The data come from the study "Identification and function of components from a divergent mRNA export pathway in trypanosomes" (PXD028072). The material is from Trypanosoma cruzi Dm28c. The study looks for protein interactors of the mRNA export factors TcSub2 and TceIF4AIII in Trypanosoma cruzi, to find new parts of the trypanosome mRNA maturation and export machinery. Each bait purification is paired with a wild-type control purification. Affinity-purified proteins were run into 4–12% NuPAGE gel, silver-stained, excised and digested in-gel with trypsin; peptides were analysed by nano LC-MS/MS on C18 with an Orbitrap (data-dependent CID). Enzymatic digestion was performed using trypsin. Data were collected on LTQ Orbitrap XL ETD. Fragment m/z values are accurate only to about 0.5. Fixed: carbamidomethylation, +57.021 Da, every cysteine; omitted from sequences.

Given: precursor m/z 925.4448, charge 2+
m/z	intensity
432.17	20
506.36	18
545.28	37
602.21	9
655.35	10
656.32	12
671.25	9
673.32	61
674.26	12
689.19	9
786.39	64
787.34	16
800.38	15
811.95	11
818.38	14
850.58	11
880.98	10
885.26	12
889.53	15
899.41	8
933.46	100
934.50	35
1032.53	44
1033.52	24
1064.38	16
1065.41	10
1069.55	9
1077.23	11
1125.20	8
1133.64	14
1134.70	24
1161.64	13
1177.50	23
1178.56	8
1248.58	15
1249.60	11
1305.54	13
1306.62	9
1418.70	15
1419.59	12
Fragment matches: 432.17 y3 +QER | 545.28 y4 +I | 673.32 y5 +Q | 786.39 y6 +L | 933.46 y7 +F | 1032.53 y8 +V | 1161.64 y9 +E | 1248.58 y10 +S | 602.21 b5 | 689.19 b6 +S | 818.38 b7 +E | 1064.38 b9 +VF | 1177.50 b10 +L | 1305.54 b11 +Q | 1418.70 b12 +I | 655.35 y5-H2O | 656.32 y5-NH3 | 671.25 b6-H2O | 899.41 b8-H2O | 674.26 y5 13C | 787.34 y6 13C | 934.50 y7 13C | 1033.52 y8 13C | 1065.41 b9 13C | 1178.56 b10 13C | 1249.60 y10 13C | 1306.62 b11 13C | 1419.59 b12 13C
Proposed sequence: LDDEESEVFLQIQER [0.99]
Chemical formula: C79H124N20O31 | Calculated mass: 1848.8741 Da | Explained intensity: 80% | Cleavages seen: 8 of 14 | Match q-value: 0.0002 | Protein match: Uncharacterized protein (TCDM_05339, V5AZ24) | Neutral mass: 1848.875 Da